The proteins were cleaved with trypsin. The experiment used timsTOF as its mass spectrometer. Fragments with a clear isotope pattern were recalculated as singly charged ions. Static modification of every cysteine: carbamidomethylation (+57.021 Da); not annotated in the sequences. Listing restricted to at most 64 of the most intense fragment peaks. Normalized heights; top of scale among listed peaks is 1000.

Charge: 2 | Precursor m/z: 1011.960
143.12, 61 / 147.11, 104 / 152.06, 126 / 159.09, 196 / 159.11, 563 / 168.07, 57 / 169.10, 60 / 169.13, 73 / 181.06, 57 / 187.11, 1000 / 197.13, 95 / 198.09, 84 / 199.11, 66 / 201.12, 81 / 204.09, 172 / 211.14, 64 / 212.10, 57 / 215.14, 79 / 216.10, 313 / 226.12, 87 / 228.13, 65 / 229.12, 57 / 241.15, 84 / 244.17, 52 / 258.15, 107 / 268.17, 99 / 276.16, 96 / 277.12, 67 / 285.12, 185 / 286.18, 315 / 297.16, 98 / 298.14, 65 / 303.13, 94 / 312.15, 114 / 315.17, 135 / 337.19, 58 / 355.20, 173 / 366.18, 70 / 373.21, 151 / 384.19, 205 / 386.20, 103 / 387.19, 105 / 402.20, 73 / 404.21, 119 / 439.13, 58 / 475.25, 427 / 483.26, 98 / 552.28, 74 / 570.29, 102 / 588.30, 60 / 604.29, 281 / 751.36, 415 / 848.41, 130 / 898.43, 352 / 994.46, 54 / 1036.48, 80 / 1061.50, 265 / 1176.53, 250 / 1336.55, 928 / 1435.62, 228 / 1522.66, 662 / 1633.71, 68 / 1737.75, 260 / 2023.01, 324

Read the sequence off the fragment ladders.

The precursor appears at m/z 1011.960 with charge 2+; its neutral mass is 2021.905 Da.

y ladder, starting at 19.018 for water plus a proton, read from the C-terminus:
y1 147.11: +128.09 = K
y2 276.16: +129.05 = E
y3 404.21: +128.05 = Q
y4 475.25: +71.04 = A
y5 604.29: +129.04 = E
y6 751.36: +147.07 = F
y7 898.43: +147.07 = F
y8 1061.50: +163.07 = Y
y9 1176.53: +115.03 = D
y10 1336.55: +160.02 = C(+57.02)
y11 1435.62: +99.07 = V
y12 1522.66: +87.04 = S
y14 1737.75: +215.09 = a gap that may be N + T, or Q + S (this step gives no order)
Last y ion to whole peptide (MH+): 285.16 = a gap that may be E + R, or V + W (this step gives no order)

Stepping through the b ions from the N-terminus, beginning from a proton (1.007):
b2 187.11: +186.10 = a gap that may be S + V (this step gives no order)
b3 286.18: +99.07 = V
b4 373.21: +87.03 = S
b6 588.30: +215.09 = a gap that may be N + T, or Q + S (this step gives no order)

Across the two ladders, b 373.21 to the complement of y 1522.66: 128.05 = Q

Sequence with mass gaps: <gap 186.10>VSQSVCDYFFEAQEK.

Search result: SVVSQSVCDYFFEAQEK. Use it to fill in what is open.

186.10 = SV (calculated 186.100)
The whole peptide comes to 2021.904 Da, against 2021.905 measured.

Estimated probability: 99%
Peak labels: 147.11 y_1 +K, 276.16 y_2 +E, 404.21 y_3 +Q, 475.25 y_4 +A, 604.29 y_5 +E, 751.36 y_6 +F, 898.43 y_7 +F, 1061.50 y_8 +Y, 1176.53 y_9 +D, 1336.55 y_10 +C, 1435.62 y_11 +V, 1522.66 y_12 +S, 1737.75 y_14 +SQ, 187.11 b_2 +SV, 286.18 b_3 +V, 373.21 b_4 +S, 588.30 b_6 +QS, 258.15 y_2-18, 386.20 y_3-18, 387.19 y_3-17, 169.10 b_2-18, 268.17 b_3-18, 355.20 b_4-18, 483.26 b_5-18, 570.29 b_6-18, 159.11 a_2, 198.09 internal-SQ-18, 216.10 internal-SQ, 277.12 internal-FE, 285.12 internal-SQS-18, 297.16 internal-VSQ-18, 303.13 internal-SQS, 315.17 internal-VSQ, 402.20 internal-VSQS, 439.13 internal-CDY